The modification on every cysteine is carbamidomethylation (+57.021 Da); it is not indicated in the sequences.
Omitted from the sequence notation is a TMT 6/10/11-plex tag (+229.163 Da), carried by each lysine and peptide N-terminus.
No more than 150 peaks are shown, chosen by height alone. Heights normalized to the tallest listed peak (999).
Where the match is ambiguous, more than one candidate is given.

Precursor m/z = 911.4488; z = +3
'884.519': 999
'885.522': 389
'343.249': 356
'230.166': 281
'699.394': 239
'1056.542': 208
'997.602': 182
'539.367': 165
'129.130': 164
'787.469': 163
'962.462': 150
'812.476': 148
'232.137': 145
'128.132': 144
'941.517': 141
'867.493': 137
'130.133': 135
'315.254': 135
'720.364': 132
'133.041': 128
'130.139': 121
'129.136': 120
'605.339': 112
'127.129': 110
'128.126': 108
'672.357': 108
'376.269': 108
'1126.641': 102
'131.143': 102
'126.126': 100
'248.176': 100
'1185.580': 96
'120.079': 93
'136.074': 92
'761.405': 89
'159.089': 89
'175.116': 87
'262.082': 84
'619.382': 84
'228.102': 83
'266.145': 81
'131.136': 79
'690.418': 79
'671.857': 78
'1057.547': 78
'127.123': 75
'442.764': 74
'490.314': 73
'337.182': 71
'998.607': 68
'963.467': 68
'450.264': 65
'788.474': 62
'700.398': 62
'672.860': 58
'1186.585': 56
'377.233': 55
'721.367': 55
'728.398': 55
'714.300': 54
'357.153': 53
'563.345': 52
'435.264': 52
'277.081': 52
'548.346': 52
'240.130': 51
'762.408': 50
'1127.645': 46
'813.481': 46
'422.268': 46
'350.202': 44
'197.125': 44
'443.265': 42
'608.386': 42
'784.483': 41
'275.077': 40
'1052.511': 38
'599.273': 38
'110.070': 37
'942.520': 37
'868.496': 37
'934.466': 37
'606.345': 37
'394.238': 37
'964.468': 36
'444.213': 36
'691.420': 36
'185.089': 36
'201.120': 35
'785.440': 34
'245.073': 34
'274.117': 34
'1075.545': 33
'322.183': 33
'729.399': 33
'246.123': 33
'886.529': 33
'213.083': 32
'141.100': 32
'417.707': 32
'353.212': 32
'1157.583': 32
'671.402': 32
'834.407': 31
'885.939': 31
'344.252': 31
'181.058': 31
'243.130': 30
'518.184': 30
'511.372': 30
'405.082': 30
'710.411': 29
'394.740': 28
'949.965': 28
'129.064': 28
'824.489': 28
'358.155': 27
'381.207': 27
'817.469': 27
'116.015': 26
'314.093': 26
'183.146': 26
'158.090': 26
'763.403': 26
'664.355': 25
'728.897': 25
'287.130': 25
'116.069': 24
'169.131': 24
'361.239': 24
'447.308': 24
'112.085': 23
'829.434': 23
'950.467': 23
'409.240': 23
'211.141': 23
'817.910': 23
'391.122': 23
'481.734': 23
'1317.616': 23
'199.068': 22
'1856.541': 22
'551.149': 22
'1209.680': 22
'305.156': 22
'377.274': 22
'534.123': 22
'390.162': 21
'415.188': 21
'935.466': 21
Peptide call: IPVCIEDECNM[+15.9949]ELPPAALLFR
Match probability: 99%
Modified residues: oxidation on M11
Error: -12.5 ppm
Explained intensity: 71%
Cleavages seen: 17 of 20
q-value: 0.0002
Species: Mus musculus
Observed mass: 2731.325 Da
Order not fixed by the main ion series: P2-V3, C9-M11
Fragment matches: 884.519 [y_8], 885.522 [y_8 M+1], 343.249 [b_1], 230.166 [whole tag], 699.394 [b_4], 1056.542 [b_7], 997.602 [y_9], 539.367 [b_3], 129.130 [tag reporter], 787.469 [y_7], 812.476 [b_5], 128.132 [tag reporter], 941.517 [b_6], 867.493 [y_8-NH3], 130.133 [tag reporter], 315.254 [a_1], 133.041 [immonium C(cam)], 130.139 [tag reporter], 129.136 [tag reporter], 127.129 [tag reporter], 128.126 [tag reporter], 1126.641 [y_10], 131.143 [tag reporter], 126.126 [tag reporter], 1185.580 [b_8], 120.079 [immonium F], 175.116 [y_1], 262.082 [int(NM[+15.9949])], 619.382 [y_5], 266.145 [int(PPA)], 131.136 [tag reporter], 690.418 [y_6], 1057.547 [b_7 M+1], 127.123 [tag reporter], 442.764 [y_8^2+], 337.182 [int(PPAA)], 998.607 [y_9 M+1], 450.264 [int(PPAAL)], 788.474 [y_7 M+1], 700.398 [b_4 M+1], 1186.585 [b_8 M+1], 714.300 [int(PVCIED)], 357.153 [int(PVC)], 563.345 [int(PPAALL)], 435.264 [y_3], 277.081 [int(M[+15.9949]E)], 548.346 [y_4], 240.130 [int(PAA)], 1127.645 [y_10 M+1], 813.481 [b_5 M+1], 197.125 [int(PV)], 443.265 [y_8^2+ M+1], 784.483 [a_5], 275.077 [int(CN)], 599.273 [int(PVCIE)], 942.520 [b_6 M+1], 868.496 [y_8-NH3 M+1], 394.238 [y_7^2+], 691.420 [y_6 M+1], 245.073 [int(ED)], 274.117 [int(CI)], 322.183 [y_2], 246.123 [int(CI-CO)], 886.529 [y_8 M+2], 353.212 [int(PAAL)], 1157.583 [a_8], 671.402 [a_4], 344.252 [b_1 M+1], 243.130 [int(IE)], 518.184 [int(CIED)], 511.372 [a_3], 394.740 [y_7^2+ M+1], 358.155 [int(IED)], 183.146 [int(LP-CO)], 158.090 [y_1-NH3], 169.131 [int(PV-CO)], 112.085 [immonium R-NH3], 211.141 [int(LP)], 391.122 [int(NM[+15.9949]E)], 551.149 [int(ECNM[+15.9949])], 1209.680 [y_11-CH4SO], 305.156 [y_2-NH3], 390.162 [int(M[+15.9949]EL)]

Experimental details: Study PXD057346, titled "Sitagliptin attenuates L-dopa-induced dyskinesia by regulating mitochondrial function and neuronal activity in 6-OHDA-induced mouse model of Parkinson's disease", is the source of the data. Derived from Mus musculus. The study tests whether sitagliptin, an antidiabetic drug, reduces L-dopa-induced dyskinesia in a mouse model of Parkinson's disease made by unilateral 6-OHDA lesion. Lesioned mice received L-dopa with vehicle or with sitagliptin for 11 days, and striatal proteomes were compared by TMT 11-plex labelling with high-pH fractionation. Experimental condition: run type: fraction series; material: striatum; mixed conditions: vehicle + L-dopa and sitagliptin + L-dopa; fraction: fraction 05. Digestion protease: trypsin. Instrument and fragmentation method: Orbitrap Exploris 240, HCD.